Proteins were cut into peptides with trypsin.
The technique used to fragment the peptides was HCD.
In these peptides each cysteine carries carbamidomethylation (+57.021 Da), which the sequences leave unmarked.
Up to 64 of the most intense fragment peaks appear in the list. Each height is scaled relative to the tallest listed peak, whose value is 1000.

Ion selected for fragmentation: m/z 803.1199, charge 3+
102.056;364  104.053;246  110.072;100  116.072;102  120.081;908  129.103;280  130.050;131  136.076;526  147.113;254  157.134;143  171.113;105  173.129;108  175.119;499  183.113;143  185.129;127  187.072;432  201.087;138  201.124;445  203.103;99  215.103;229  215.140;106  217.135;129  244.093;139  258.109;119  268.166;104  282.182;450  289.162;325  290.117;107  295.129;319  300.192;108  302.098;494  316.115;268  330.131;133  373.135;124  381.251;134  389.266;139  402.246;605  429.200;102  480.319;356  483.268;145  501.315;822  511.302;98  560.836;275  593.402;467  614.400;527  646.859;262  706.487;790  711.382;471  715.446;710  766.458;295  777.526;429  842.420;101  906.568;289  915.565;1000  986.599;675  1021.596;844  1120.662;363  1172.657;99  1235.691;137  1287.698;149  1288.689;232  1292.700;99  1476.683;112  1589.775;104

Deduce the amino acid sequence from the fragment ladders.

Charge 3+ and m/z 803.1199 put the neutral mass of the precursor at 2406.338 Da.

Here is the y series, read from the C-terminus and starting from water plus a proton (19.018):
y1 175.119: +156.101 = R
y2 289.162: +114.043 = N
y3 402.246: +113.084 = L/I
y4 501.315: +99.069 = V
y5 614.400: +113.085 = L/I
y6 715.446: +101.046 = T
y8 915.565: +200.119 = possibly L/I + S, or T + V (order not shown)
y9 986.599: +71.034 = A
y11 1172.657: +186.058 = possibly A + D, or E + G (order not shown)
y12 1287.698: +115.041 = D
End of the y ladder to MH+: 1119.65 = a gap of unknown composition

b series, reading in from the N-terminus, initial value a proton (1.007):
b 171.113: +170.106 = possibly A + V, or G + L/I (order not shown)
b 268.166: +97.053 = P
b 381.251: +113.085 = L/I
b 480.319: +99.068 = V
b 593.402: +113.083 = L/I
b 706.487: +113.085 = L/I
b 777.526: +71.039 = A
b 906.568: +129.042 = E
b 1021.596: +115.028 = D
b 1120.662: +99.066 = V
b 1235.691: +115.029 = D

Sequence with mass gaps: [170.106]PLVLLAEDVD[186.058]A[200.119]TLVLNR. I and L are not distinguished.

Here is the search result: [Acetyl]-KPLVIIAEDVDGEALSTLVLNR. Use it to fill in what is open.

[Acetyl]-K accounts for the 170.106 gap (calc. 170.106).
GE accounts for the 186.058 gap (calc. 186.064).
LS accounts for the 200.119 gap (calc. 200.116).
Calculated mass 2406.337 Da; observed 2406.338 Da.

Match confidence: 99%
Annotation: {"175.119": "y(1) +R", "289.162": "y(2) +N", "402.246": "y(3) +L", "501.315": "y(4) +V", "614.400": "y(5) +L", "715.446": "y(6) +T", "915.565": "y(8) +LS", "986.599": "y(9) +A", "1172.657": "y(11) +GE", "1287.698": "y(12) +D", "171.113": "b(1) +[Acetyl]-K", "268.166": "b(2) +P", "381.251": "b(3) +L", "480.319": "b(4) +V", "593.402": "b(5) +I", "706.487": "b(6) +I", "777.526": "b(7) +A", "389.266": "b(7)++", "906.568": "b(8) +E", "1021.596": "b(9) +D", "511.302": "b(9)++", "1120.662": "b(10) +V", "560.836": "b(10)++", "1235.691": "b(11) +D", "646.859": "b(12)++ +G", "711.382": "b(13)++ +E", "157.134": "int IA-CO", "185.129": "int IA", "187.072": "int GE", "201.087": "int AE", "215.103": "int DV", "215.140": "int TL", "258.109": "int GEA", "302.098": "int DGE", "316.115": "int AED", "330.131": "int DVD", "373.135": "int DGEA", "429.200": "int IAED", "102.056": "imm. E"}
Probable second peptide in the scan: VTVVAEENPFSMAMLLSEECFILDHGAAK (4+, m/z 802.89): y(1) 147.113, b(2) 201.124, b(3) 300.192, y(5) 483.268, y(13) 1476.683, y(14) 1589.775